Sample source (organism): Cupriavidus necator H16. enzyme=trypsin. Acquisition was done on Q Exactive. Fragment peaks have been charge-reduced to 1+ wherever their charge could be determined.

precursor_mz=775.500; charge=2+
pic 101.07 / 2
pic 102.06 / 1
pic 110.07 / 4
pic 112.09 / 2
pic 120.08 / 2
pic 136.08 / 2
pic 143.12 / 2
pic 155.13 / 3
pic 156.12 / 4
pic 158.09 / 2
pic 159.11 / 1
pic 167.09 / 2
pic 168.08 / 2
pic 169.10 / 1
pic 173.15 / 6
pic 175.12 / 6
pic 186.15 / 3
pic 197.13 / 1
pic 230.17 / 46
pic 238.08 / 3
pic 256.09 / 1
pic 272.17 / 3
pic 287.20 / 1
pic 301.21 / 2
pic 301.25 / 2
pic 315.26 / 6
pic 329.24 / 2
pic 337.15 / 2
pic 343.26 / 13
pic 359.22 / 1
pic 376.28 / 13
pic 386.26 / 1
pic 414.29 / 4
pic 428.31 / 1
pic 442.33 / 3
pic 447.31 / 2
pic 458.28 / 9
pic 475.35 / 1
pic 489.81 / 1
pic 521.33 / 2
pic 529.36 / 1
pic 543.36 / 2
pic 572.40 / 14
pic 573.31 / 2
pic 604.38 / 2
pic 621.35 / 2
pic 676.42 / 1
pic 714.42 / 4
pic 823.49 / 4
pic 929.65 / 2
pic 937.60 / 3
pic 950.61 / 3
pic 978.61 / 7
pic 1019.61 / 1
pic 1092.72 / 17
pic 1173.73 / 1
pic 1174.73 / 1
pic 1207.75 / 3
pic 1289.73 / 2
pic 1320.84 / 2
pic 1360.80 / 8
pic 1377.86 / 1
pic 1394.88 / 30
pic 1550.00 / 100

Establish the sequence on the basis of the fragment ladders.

Precursor: m/z 775.500; charge: 2+; neutral mass: 1548.985 Da.

Reading from the C-terminal end, the y series starts at water plus a proton (19.018):
y1 376.28: +357.26 = K(+229.16)
y2 475.35: +99.07 = V
y3 572.40: +97.05 = P
y4 929.65: +357.25 = K(+229.16)
y5 1092.72: +163.07 = Y
y6 1207.75: +115.03 = D
The gap from the last y ion to the whole peptide (MH+) is 342.24, which corresponds to L/I with the terminal +229.16

Beginning at a proton (1.007), read the b ions from the N-terminus:
b1 343.26: +342.25 = L/I with the terminal +229.16
b2 458.28: +115.02 = D
b3 621.35: +163.07 = Y
b4 978.61: +357.26 = K(+229.16)
b6 1174.73: +196.12 = a gap that fits P + V (order open)
Final b -> MH+ less water: 357.25 = K(+229.16)

For the matched peptide, (+229.16)-LDYK(+229.16)PVK(+229.16), the calculated mass is 1548.985 Da. The ladders do not distinguish L from I.

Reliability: secure
Peak annotations:
mz,ion
1550.00,p
230.17,cleaved tag
1092.72,y5
572.40,y3
376.28,y1
343.26,b1
458.28,b2
978.61,b4
315.26,a1
950.61,a4
1207.75,y6
136.08,Y immonium
929.65,y4
621.35,b3
604.38,y6²⁺
489.81,b4²⁺
1174.73,b6
475.35,y2